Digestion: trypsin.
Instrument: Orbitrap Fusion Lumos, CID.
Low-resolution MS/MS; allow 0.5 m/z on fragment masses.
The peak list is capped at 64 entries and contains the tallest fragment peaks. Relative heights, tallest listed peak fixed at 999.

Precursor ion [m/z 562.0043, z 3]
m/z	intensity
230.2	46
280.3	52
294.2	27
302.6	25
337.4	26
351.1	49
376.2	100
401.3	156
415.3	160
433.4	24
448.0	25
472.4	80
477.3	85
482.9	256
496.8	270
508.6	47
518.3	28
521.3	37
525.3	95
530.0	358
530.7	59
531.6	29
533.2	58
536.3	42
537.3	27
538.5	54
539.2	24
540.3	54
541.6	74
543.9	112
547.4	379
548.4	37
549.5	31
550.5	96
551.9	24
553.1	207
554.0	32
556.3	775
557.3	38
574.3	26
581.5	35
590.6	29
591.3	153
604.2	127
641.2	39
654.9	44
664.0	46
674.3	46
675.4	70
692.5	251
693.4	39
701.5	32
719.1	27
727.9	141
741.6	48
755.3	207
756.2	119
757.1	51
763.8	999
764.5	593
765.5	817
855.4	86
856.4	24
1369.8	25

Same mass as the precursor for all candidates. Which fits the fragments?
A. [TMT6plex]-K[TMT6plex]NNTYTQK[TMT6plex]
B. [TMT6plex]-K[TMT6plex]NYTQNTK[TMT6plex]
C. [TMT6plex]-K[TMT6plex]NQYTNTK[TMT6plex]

The answer is C.

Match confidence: near certain, 99%
Annotation:
y_1: 376.2
y_2: 477.3
y_3: 591.3
y_4: 692.5
y_5: 855.4
b_1²⁺: 294.2
b_2: 701.5
b_3²⁺: 415.3
b_4²⁺: 496.8
b_5²⁺: 547.4
b_6²⁺: 604.2
b_7²⁺: 654.9
y_3-NH3: 574.3
y_7-H2O²⁺: 540.3
p-H2O³⁺: 556.3
y_4 iso1: 693.4
y_5 iso1: 856.4